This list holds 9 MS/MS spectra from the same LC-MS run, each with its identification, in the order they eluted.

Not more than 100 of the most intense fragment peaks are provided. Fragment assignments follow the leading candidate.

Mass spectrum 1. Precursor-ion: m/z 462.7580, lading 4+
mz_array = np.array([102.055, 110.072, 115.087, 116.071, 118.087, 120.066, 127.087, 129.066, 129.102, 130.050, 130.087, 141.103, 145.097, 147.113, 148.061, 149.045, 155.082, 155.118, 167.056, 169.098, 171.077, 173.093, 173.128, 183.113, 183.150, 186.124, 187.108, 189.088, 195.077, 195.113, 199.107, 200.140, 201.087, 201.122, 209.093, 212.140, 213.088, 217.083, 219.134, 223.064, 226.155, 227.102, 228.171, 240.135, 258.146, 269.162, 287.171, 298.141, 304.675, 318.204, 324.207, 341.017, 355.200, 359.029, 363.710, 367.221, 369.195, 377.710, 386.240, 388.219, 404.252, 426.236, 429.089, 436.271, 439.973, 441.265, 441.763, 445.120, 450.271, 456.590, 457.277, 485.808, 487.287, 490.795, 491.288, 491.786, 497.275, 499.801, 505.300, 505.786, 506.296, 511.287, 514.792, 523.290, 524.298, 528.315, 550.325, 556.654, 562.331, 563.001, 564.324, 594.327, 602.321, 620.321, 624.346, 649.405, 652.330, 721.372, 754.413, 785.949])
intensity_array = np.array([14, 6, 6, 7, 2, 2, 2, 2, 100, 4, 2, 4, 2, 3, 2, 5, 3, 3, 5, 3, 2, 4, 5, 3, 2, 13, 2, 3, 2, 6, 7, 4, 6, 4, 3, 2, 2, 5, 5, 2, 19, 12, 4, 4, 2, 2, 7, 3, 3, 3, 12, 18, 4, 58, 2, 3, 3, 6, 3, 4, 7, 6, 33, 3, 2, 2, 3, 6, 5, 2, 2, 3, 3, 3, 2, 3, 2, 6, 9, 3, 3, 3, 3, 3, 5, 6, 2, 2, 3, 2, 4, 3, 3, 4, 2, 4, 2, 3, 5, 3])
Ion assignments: 118.087 y1 | 219.134 y2 | 404.252 y4 | 505.300 y5 | 620.321 y6 | 721.372 y7 | 228.171 b2 | 450.271 b9^2 | 499.801 b10^2 | 564.324 b11^2 | 201.122 y2-18 | 386.240 y4-18 | 487.287 y5-18 | 602.321 y6-18 | 441.265 b9-18^2 | 441.763 b9-17^2 | 490.795 b10-18^2 | 491.288 b10-17^2 | 102.055 Imm-E
Likeliest peptide: VKKEGGKATVETDTGKTV
Probability correct: 0.90
Other possibilities: none
Bonds covered: 9 of 17

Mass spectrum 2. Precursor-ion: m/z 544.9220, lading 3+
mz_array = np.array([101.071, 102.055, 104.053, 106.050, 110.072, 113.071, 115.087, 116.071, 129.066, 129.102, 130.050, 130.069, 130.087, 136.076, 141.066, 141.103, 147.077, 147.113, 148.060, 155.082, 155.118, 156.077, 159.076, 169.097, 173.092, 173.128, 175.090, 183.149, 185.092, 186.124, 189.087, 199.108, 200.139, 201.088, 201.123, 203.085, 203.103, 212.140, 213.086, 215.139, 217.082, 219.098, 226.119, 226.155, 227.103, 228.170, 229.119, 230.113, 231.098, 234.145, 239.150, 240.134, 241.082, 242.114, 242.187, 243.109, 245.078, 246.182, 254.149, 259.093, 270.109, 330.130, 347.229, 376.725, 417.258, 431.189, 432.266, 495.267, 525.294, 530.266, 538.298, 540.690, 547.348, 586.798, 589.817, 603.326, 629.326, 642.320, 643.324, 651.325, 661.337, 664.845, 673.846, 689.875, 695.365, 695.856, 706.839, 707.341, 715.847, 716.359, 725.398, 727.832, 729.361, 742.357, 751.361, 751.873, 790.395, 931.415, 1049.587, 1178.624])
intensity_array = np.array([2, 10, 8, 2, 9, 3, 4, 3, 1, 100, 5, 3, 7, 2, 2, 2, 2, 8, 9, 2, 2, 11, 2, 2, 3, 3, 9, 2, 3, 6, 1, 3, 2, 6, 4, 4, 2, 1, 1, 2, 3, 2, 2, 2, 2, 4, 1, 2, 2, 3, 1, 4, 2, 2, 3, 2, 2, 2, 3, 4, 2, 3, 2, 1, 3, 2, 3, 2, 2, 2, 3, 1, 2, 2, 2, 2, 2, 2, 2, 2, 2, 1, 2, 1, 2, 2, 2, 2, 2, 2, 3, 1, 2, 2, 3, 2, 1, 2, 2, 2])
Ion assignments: 156.077 y1 | 243.109 y2 | 431.189 y4 | 931.415 y8 | 586.798 y10^2 | 651.325 y11^2 | 715.847 y12^2 | 751.361 y13^2 | 203.085 b2 | 642.320 y11-18^2 | 706.839 y12-18^2 | 742.357 y13-18^2 | 175.090 a2 | 101.071 Imm-Q | 102.055 Imm-E | 104.053 Imm-M | 110.072 Imm-H | 707.341 y12-18^2 M+1
Likeliest peptide: MAEELKKEQDTSSH
Probability correct: 0.99
Other possibilities: none
Bonds covered: 8 of 13
Likely also present: GKATVETDTGKTVTVK [z=3] - 147.113 y1 | 186.124 b2 | 246.182 y2 | 347.229 y3 | 547.348 y5 | 1049.587 y10 | 1178.624 y11

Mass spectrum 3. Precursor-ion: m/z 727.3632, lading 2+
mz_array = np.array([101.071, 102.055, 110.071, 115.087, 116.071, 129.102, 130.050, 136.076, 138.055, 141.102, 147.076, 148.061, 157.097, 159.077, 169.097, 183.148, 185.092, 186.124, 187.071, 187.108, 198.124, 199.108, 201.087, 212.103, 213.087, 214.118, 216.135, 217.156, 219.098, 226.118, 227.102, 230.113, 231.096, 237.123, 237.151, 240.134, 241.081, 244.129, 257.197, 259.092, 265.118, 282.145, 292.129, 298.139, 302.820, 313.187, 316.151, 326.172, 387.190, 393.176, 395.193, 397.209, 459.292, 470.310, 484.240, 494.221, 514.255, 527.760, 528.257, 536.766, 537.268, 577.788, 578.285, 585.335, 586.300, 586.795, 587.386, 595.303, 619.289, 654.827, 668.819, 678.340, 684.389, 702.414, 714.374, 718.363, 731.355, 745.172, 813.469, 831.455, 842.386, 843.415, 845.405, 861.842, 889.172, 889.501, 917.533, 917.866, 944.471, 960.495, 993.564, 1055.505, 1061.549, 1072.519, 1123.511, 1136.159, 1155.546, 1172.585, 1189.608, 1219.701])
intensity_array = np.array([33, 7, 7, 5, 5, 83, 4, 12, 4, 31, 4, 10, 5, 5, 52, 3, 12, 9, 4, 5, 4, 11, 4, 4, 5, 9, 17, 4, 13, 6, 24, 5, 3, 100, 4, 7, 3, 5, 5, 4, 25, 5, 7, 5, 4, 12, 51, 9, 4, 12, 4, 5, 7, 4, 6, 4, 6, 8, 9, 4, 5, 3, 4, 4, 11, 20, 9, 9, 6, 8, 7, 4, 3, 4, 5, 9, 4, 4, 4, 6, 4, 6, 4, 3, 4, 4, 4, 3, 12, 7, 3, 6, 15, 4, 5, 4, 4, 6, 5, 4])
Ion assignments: 217.156 y2 | 459.292 y4 | 587.386 y5 | 702.414 y6 | 831.455 y7 | 960.495 y8 | 1061.549 y9 | 1189.608 y10 | 595.303 y10^2 | 265.118 b2 | 393.176 b3 | 494.221 b4 | 1123.511 b9 | 619.289 b10^2 | 668.819 b11^2 | 313.187 y3-18 | 1172.585 y10-17 | 586.300 y10-18^2 | 586.795 y10-17^2 | 237.123 a2 | 718.363 p-18^2 | 470.310 internal-KKNV | 101.071 Imm-Q | 102.055 Imm-E | 136.076 Imm-Y
Likeliest peptide: TYQTEEDKKNVV
Probability correct: 0.99
Other possibilities: none
Bonds covered: 10 of 11

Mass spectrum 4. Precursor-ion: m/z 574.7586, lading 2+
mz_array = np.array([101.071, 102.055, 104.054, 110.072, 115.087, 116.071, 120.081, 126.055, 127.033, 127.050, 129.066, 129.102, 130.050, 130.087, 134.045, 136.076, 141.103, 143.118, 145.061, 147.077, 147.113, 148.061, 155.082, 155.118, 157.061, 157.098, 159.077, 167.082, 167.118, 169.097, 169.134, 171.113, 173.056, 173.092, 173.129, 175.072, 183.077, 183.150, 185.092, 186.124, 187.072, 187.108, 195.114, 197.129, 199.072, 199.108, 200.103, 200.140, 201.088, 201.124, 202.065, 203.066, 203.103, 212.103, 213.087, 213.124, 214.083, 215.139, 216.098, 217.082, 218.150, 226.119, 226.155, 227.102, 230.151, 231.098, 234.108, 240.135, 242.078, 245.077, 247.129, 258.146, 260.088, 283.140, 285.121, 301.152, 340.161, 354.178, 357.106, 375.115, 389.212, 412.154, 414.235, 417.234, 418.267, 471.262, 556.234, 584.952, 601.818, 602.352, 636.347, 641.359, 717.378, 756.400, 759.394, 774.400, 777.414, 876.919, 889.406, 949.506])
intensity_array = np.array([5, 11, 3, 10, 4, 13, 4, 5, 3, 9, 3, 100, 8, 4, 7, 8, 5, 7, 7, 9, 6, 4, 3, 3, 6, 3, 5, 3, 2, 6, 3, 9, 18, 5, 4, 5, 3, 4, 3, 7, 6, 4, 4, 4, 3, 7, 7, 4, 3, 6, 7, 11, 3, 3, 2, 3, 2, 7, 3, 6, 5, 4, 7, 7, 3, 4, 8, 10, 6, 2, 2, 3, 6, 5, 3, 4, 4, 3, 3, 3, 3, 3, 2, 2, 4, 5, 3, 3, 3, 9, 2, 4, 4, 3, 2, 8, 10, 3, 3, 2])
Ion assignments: 134.045 y1 | 247.129 y2 | 417.234 y4 | 602.352 y6 | 717.378 y7 | 774.400 y8 | 173.056 b2 | 260.088 b3 | 375.115 b4 | 242.078 b3-18 | 357.106 b4-18 | 145.061 a2
Likeliest peptide: GDSDGDGKIGID
Probability correct: 0.90
Other possibilities: none
Bonds covered: 8 of 11

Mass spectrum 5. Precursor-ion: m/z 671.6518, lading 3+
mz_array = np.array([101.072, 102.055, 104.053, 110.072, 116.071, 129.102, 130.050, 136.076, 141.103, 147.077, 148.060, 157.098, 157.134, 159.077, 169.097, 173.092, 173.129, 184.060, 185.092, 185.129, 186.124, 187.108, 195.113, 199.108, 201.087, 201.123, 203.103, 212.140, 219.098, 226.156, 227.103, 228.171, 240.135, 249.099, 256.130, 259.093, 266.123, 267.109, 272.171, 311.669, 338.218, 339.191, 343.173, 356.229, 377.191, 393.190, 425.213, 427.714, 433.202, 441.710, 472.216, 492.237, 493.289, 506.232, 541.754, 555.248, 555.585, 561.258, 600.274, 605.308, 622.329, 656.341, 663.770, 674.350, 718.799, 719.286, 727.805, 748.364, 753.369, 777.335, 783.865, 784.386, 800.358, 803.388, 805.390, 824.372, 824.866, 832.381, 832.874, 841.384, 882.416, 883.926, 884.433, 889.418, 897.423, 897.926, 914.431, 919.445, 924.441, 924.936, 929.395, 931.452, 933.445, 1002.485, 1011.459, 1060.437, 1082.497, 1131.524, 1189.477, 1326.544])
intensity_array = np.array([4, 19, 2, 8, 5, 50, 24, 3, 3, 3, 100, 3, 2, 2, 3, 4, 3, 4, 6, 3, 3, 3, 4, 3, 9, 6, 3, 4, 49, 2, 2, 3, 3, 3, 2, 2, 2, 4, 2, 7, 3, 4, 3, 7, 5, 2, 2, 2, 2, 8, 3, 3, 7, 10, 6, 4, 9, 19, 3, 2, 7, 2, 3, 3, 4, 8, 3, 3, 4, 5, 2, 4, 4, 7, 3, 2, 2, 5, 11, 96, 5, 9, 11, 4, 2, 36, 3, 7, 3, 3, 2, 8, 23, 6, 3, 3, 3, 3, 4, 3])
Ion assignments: 148.060 y1 | 219.098 y2 | 674.350 y6 | 803.388 y7 | 931.452 y8 | 1002.485 y9 | 1131.524 y10 | 228.171 b2 | 356.229 b3 | 493.289 b4 | 622.329 b5 | 311.669 b5^2 | 753.369 b6 | 377.191 b6^2 | 882.416 b7 | 441.710 b7^2 | 1011.459 b8 | 506.232 b8^2 | 1082.497 b9 | 541.754 b9^2 | 783.865 b13^2 | 841.384 b14^2 | 897.926 b15^2 | 933.445 b16^2 | 130.050 y1-18 | 201.087 y2-18 | 656.341 y6-18 | 393.190 y7-18^2 | 914.431 y8-17 | 338.218 b3-18 | 605.308 b5-17 | 433.202 b7-17^2 | 832.381 b14-18^2 | 832.874 b14-17^2 | 889.418 b15-17^2 | 924.441 b16-18^2 | 924.936 b16-17^2 | 157.134 internal-IA-28 | 185.129 internal-IA | 249.099 internal-HE-18 | 259.093 internal-EE | 266.123 internal-QH | 267.109 internal-HE | 343.173 internal-RAD | 472.216 internal-ERAD | 101.072 Imm-Q | 102.055 Imm-E | 104.053 Imm-M | 110.072 Imm-H
Likeliest peptide: KVQHEMEEAQERADIAE
Probability correct: 0.99
Other possibilities: none
Bonds covered: 14 of 16

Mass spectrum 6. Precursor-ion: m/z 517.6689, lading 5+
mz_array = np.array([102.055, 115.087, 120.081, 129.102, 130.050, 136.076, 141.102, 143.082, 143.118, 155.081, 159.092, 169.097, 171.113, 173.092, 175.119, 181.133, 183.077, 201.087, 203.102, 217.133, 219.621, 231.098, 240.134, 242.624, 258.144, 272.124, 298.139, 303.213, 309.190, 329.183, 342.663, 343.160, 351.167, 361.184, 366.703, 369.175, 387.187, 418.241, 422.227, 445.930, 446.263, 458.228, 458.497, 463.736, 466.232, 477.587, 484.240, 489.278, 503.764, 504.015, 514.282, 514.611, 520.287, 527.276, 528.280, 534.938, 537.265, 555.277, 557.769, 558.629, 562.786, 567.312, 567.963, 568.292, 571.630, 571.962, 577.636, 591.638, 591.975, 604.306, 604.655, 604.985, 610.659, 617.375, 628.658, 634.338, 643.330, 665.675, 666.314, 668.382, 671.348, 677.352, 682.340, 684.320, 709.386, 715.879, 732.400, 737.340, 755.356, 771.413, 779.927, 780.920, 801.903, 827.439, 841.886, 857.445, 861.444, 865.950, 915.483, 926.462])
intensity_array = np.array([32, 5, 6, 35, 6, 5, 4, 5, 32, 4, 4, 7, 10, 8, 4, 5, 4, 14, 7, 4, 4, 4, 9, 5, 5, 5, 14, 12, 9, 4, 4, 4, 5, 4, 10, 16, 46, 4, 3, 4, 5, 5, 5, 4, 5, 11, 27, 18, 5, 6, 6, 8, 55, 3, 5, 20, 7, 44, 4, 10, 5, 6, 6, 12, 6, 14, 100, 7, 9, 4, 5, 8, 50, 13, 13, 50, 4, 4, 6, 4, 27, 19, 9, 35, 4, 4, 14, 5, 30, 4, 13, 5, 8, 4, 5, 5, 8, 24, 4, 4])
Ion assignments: 303.213 y2 | 418.241 y3 | 489.278 y4 | 617.375 y5 | 309.190 y5^2 | 732.400 y6 | 366.703 y6^2 | 861.444 y7 | 779.927 y12^2 | 520.287 y12^3 | 558.629 y13^3 | 865.950 y14^2 | 577.636 y14^3 | 915.483 y15^2 | 610.659 y15^3 | 634.338 y16^3 | 677.352 y17^3 | 258.144 b2 | 387.187 b3 | 484.240 b4 | 242.624 b4^2 | 555.277 b5 | 684.320 b6 | 342.663 b6^2 | 755.356 b7 | 129.102 y1-18 | 771.413 y12-17^2 | 240.134 b2-18 | 369.175 b3-18 | 466.232 b4-18 | 537.265 b5-18 | 666.314 b6-18 | 737.340 b7-18 | 141.102 internal-PA-28 | 143.118 internal-AV-28 | 169.097 internal-PA | 171.113 internal-AV | 173.092 internal-AE-28 | 183.077 internal-AE-18 | 201.087 internal-AE | 272.124 internal-AEA | 298.139 internal-EPA | 343.160 internal-AVGD | 102.055 Imm-E | 159.092 Imm-W
Likeliest peptide: KEEPAEAVGDWRKNIEDKADRK
Probability correct: 0.99
Other possibilities: none
Bonds covered: 15 of 21
From protein: Troponin I (B9VJM2)

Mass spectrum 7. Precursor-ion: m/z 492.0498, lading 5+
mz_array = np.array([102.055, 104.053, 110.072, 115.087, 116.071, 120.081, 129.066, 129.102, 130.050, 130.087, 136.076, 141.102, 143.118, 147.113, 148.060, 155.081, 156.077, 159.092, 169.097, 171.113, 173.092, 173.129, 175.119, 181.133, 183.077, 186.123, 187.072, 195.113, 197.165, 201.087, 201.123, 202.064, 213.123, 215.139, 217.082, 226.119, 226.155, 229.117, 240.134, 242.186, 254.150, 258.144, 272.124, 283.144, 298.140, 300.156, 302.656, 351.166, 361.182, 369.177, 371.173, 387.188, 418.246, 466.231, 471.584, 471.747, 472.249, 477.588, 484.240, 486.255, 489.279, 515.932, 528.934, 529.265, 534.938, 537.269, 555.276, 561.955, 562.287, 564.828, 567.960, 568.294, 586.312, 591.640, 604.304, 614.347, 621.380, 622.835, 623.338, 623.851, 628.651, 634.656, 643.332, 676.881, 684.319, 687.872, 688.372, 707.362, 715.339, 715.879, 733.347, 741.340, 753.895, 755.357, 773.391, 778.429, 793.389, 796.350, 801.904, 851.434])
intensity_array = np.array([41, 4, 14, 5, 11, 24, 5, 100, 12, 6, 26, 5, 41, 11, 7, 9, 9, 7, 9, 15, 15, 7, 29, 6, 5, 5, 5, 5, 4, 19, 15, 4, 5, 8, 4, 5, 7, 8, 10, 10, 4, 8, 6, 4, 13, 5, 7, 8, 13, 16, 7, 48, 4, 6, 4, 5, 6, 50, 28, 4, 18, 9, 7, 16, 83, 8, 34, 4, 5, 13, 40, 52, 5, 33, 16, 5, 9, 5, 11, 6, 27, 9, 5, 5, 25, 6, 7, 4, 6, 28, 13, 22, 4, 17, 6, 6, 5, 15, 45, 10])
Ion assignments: 175.119 y1 | 361.182 y3 | 489.279 y4 | 604.304 y5 | 302.656 y5^2 | 733.347 y6 | 622.835 y10^2 | 715.879 y11^2 | 477.588 y11^3 | 773.391 y12^2 | 515.932 y12^3 | 801.904 y13^2 | 534.938 y13^3 | 851.434 y14^2 | 567.960 y14^3 | 591.640 y15^3 | 634.656 y16^3 | 258.144 b2 | 387.188 b3 | 484.240 b4 | 555.276 b5 | 684.319 b6 | 755.357 b7 | 472.249 y4-17 | 715.339 y6-18 | 707.362 y11-17^2 | 793.389 y13-17^2 | 240.134 b2-18 | 369.177 b3-18 | 466.231 b4-18 | 537.269 b5-18 | 141.102 internal-PA-28 | 143.118 internal-AV-28 | 169.097 internal-PA | 171.113 internal-AV | 173.092 internal-AE-28 | 183.077 internal-AE-18 | 187.072 internal-AD | 201.087 internal-AE | 272.124 internal-AEA | 298.140 internal-EPA | 300.156 internal-EAV | 486.255 internal-IEDK | 586.312 internal-DWRK | 102.055 Imm-E | 159.092 Imm-W | 568.294 y14^3 M+1
Likeliest peptide: KEEPAEAVGDWRKNIEDKADR
Probability correct: 0.99
Other possibilities: none
Bonds covered: 15 of 20
From protein: Troponin I (B9VJM2)

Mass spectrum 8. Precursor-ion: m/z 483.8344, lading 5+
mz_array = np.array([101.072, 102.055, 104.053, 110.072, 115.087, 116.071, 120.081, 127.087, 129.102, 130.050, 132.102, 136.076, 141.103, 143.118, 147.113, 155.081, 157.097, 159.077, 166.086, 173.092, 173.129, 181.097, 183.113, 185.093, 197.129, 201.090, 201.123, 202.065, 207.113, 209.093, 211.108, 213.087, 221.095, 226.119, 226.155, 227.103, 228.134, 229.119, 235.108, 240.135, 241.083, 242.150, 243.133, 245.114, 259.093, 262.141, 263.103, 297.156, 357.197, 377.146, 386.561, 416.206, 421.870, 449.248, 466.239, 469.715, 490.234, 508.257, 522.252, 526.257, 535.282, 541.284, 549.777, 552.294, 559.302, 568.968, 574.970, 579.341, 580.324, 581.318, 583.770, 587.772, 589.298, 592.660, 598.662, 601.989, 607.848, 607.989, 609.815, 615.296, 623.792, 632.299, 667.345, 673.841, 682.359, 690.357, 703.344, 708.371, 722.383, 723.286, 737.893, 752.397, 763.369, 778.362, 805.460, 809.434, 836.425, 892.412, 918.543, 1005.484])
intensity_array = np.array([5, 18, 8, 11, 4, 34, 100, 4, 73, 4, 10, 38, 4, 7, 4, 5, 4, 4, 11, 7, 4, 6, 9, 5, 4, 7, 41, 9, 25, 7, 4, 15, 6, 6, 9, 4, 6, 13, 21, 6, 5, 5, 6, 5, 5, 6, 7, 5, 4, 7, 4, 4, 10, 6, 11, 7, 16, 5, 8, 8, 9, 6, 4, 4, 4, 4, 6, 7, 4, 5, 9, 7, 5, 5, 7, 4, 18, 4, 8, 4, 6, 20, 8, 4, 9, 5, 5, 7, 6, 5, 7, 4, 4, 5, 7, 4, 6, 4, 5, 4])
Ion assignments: 221.095 y2 | 469.715 y8^2 | 526.257 y9^2 | 583.770 y10^2 | 632.299 y11^2 | 421.870 y11^3 | 228.134 b2 | 1005.484 b8 | 211.108 b2-17 | 102.055 Imm-E | 104.053 Imm-M | 110.072 Imm-H | 120.081 Imm-F | 136.076 Imm-Y
Likeliest peptide: LNYKVEEEFPDLSKHNNHMA
Probability correct: 0.90
Other possibilities: none
Bonds covered: 7 of 19
From protein: creatine kinase (C7ASM1)

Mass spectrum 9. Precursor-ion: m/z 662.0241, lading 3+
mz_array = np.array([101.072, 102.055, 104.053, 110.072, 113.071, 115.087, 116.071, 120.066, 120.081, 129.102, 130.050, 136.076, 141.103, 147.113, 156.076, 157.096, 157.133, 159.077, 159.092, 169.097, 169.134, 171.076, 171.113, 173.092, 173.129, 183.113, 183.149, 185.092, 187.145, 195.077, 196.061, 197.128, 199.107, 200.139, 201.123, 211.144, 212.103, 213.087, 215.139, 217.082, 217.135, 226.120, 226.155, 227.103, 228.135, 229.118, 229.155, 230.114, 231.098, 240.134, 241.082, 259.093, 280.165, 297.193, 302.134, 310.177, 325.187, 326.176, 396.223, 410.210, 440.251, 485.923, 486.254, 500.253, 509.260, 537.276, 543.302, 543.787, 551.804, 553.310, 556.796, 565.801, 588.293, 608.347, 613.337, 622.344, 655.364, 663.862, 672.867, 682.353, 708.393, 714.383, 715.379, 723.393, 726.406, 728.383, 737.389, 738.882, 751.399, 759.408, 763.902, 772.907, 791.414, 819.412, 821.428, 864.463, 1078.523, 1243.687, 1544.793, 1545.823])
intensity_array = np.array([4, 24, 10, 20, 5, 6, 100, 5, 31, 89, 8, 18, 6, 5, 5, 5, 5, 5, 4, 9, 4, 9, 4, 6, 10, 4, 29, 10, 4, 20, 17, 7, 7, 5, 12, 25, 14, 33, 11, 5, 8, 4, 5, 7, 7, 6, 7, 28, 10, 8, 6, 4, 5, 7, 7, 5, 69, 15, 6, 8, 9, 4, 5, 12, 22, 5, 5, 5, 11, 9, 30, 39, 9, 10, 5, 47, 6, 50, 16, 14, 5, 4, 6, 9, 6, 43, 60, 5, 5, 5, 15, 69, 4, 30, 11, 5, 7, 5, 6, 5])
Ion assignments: 116.071 y1 | 230.114 y2 | 440.251 y4 | 553.310 b5 | 682.353 b6 | 819.412 b7 | 410.210 b7^2 | 509.260 b9^2 | 565.801 b10^2 | 1243.687 b11 | 622.344 b11^2 | 672.867 b12^2 | 737.389 b13^2 | 772.907 b14^2 | 821.428 b15^2 | 212.103 y2-18 | 213.087 y2-17 | 325.187 y3-18 | 120.081 b2-17^2 | 500.253 b9-18^2 | 556.796 b10-18^2 | 613.337 b11-18^2 | 663.862 b12-18^2 | 728.383 b13-18^2 | 763.902 b14-18^2 | 791.414 a7 | 141.103 internal-AP-28 | 169.097 internal-AP | 171.113 internal-VA | 183.149 internal-PL-28 | 187.145 internal-TL-28 | 197.128 internal-TL-18 | 199.107 internal-PT | 200.139 internal-LN-28 | 211.144 internal-PL | 215.139 internal-TL | 227.103 internal-PE | 228.135 internal-LN | 231.098 internal-TE | 241.082 internal-EE-18 | 259.093 internal-EE | 302.134 internal-TEA | 396.223 internal-APLN | 655.364 internal-PTLLTE | 102.055 Imm-E | 110.072 Imm-H
Likeliest peptide: RVAPEEHPTLLTEAPLNP
Probability correct: 0.99
Other possibilities: none
Bonds covered: 12 of 17
From protein: Skeletal muscle alpha-actin (Q6TKP3)

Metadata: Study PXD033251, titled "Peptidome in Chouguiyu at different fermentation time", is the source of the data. The sample was taken from Siniperca chuatsi. The study profiles the peptidome of Chouguiyu, a traditional fermented mandarin fish, after 0, 4 and 8 days of fermentation, with three samples per time point. It aims to identify ACE inhibitory peptides, their precursor proteins, and the microbes whose proteases may form them. Sample details: material: fermented fish (Chouguiyu); treatment: spontaneous fermentation; time: 8 days fermentation; extract: peptide extract (0.01 M HCl, ethanol deproteinised). Undigested sample; no protease applied. The instrument was Q Exactive HF, and the fragmentation method was HCD.